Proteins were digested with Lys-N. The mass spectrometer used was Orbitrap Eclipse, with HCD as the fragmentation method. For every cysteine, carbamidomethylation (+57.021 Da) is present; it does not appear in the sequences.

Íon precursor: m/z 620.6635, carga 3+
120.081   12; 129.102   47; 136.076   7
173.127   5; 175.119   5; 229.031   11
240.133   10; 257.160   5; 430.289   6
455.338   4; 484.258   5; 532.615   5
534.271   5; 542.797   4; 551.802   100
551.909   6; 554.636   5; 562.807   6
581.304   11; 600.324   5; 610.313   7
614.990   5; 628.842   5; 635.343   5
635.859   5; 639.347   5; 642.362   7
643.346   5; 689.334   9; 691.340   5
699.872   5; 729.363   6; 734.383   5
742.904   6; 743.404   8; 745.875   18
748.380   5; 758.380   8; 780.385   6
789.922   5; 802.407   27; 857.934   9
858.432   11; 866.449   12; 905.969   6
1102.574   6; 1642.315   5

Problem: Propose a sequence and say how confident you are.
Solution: KQLICDPSYIPDRVR
Est. probability: 0.99

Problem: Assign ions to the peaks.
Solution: 120.081 = b2-18^2; 136.076 = imm(Y); 175.119 = y1; 240.133 = b2-17; 257.160 = b2; 430.289 = y3; 542.797 = y9-18^2; 551.802 = y9^2; 600.324 = y10-18^2; 614.990 = prec-17^3; 642.362 = y5; 689.334 = y11^2; 745.875 = y12^2; 758.380 = b6; 802.407 = y13^2; 857.934 = y14-17^2; 858.432 = y14-17^2 isotope; 866.449 = y14^2

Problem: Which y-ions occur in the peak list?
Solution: y1, y3, y5, y9, y11, y12, y13 and y14.

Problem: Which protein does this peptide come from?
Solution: Rab GDP dissociation inhibitor alpha (GDI1, P31150), residues 278 to 292.